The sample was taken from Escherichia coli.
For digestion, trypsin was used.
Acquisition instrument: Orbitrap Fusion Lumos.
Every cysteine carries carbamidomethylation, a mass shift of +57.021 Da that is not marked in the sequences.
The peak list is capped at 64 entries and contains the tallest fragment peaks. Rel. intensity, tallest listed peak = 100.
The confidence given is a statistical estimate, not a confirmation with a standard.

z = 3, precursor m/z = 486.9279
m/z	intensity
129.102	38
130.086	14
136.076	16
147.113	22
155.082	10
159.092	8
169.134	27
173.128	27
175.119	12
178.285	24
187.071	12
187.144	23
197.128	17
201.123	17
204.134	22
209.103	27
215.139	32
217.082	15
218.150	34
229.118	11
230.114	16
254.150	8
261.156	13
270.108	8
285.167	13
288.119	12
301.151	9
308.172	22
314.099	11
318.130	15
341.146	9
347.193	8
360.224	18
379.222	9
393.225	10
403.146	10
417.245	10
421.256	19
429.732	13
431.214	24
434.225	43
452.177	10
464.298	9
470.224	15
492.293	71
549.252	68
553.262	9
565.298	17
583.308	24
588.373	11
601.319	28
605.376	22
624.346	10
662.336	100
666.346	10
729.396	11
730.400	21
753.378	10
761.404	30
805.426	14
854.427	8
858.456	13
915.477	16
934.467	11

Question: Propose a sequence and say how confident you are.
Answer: LTTDIGPVIDSEAK (99%)

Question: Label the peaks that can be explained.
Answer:
- 662.336: y6
- 549.252: y5
- 434.225: y4
- 129.102: y1-H2O
- 218.150: y2
- 215.139: b2
- 761.404: y7
- 601.319: b6
- 209.103: y4-NH3++
- 431.214: b4
- 583.308: b6-H2O
- 187.144: a2
- 147.113: y1
- 197.128: b2-H2O
- 201.123: y2-NH3
- 915.477: y9
- 217.082: int. TD
- 318.130: int. TTD
- 130.086: y1-NH3
- 429.732: y8++
- 858.456: y8
- 288.119: int. SEA
- 229.118: int. DI
- 403.146: int. DSEA
- 155.082: int. GP
- 347.193: y3
- 270.108: int. SEA-H2O
- 254.150: int. GPV

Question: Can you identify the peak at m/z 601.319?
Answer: The signal at m/z 601.319 is annotated b6: the first 6 residues (LTTDIG), charge 1+.

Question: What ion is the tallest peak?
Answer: m/z 662.336 corresponds to y6, i.e. the last 6 residues (IDSEAK), charge 1+.

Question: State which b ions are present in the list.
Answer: b2, b4 and b6.